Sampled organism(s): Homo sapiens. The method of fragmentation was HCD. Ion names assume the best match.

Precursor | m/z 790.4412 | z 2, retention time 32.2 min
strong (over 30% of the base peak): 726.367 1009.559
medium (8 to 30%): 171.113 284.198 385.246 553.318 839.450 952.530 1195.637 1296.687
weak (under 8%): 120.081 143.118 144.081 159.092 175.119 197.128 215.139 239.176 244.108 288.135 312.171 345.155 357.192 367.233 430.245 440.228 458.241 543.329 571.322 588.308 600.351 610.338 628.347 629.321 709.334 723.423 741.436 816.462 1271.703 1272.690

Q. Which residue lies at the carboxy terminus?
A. Arginine [R].

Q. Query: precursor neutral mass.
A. 1578.868 Da = 2 × (m/z − 1.00728).

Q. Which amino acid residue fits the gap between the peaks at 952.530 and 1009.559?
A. The separation is 57.029, consistent with glycine (G) at residue mass 57.021.

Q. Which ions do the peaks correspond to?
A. 175.12: y1 +R | 629.32: y5 | 726.37: y6 +P | 839.45: y7 +L | 952.53: y8 +L | 1009.56: y9 +G | 1195.64: y10 +W | 1296.69: y11 +T | 171.11: b2 +GI | 284.20: b3 +I | 385.25: b4 +T | 571.32: b5 +W | 628.35: b6 +G | 741.44: b7 +L | 709.33: y6-NH3 | 367.23: b4-H2O | 553.32: b5-H2O | 610.34: b6-H2O | 723.42: b7-H2O | 143.12: a2 | 543.33: a5 | 600.35: a6 | 197.13: internal IT-H2O | 215.14: internal IT | 244.11: internal WG | 288.14: internal TW | 345.16: internal TWG | 357.19: internal WGL | 458.24: internal ITWG | 159.09: W immonium

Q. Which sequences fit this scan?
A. GIITWGLLPGPYHR - 99%

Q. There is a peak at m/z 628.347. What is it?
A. Assignment for m/z 628.347: b6, i.e. the first 6 residues (GIITWG), charge 1+.

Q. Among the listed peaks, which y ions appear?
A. y1, y5, y6, y7, y8, y9, y10 and y11.

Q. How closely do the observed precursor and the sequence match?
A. Theoretical m/z = 790.4408, thus error = +0.5 ppm.